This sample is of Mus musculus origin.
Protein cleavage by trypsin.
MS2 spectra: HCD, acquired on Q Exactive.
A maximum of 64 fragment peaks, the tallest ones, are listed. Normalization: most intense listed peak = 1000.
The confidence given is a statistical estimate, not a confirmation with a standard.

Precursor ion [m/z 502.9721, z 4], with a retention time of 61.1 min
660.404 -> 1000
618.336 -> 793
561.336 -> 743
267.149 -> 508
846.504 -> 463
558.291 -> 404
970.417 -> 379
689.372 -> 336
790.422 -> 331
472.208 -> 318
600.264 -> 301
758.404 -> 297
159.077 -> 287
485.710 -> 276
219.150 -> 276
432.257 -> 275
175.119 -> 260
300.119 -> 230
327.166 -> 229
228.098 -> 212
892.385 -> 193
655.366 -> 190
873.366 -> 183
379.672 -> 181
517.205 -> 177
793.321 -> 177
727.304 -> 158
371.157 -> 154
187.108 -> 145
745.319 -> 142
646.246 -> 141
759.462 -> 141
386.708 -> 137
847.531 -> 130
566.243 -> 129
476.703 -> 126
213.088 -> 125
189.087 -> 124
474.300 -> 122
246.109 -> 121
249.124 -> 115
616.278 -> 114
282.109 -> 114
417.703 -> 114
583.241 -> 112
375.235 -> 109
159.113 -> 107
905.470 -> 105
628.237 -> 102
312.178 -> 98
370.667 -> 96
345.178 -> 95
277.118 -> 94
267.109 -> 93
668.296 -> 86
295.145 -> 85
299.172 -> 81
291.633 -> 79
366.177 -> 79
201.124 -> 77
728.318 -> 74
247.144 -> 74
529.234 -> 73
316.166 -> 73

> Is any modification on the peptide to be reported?
Yep: carbamidomethylation on C14.

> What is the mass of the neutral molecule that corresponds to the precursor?
Mass (neutral) 2007.859 Da, computed as (m/z − 1.00728) × 4.

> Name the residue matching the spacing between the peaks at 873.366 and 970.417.
Subtraction gives 97.051, which matches the residue mass of proline (P) (97.053).

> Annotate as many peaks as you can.
y1 175.119, y2 312.178, y3 472.208, y4 600.264, y6^2+ 379.672, y7 873.366, y8 970.417, y8^2+ 485.710, y11^2+ 668.296, y13^3+ 529.234, b2 295.145, y3-17^2+ 228.098, y4-17 583.241, y6-18^2+ 370.667, y6-17^2+ 371.157, y8-18^2+ 476.703, a2 267.149, internal-HEV 366.177, internal-ESYH 517.205

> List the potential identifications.
FFESYHEVPDGTQC[Carbamidomethyl]HR
Confidence: 99%
Probably mixed in: SASVVSVISR/2 at m/z 502.79, with b2 159.077, b3 246.109, b4 345.178, y3 375.235, y4 474.300, y5 561.336, y6 660.404, y8 846.504